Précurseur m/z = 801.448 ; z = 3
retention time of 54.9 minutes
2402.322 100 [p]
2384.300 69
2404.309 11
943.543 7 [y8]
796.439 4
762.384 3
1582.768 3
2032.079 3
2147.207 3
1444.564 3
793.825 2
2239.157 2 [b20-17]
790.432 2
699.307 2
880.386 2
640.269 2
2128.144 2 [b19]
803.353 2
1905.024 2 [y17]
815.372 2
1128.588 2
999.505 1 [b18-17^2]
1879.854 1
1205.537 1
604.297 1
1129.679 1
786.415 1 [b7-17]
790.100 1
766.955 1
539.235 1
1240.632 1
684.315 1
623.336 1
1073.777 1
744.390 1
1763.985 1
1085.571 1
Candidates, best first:
1. QQIKAAYLQETGKPLDETLKK, probability 60%
2. anything else, probability 40%

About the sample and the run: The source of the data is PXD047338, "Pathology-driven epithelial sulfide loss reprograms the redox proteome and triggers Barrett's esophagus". Sample source (organism): Homo sapiens. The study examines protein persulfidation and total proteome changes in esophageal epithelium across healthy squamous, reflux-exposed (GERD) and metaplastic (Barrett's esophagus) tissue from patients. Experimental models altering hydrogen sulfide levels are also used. The sample: material: esophageal biopsy. Cleaved with trypsin. Spectra were acquired on timsTOF Pro 2.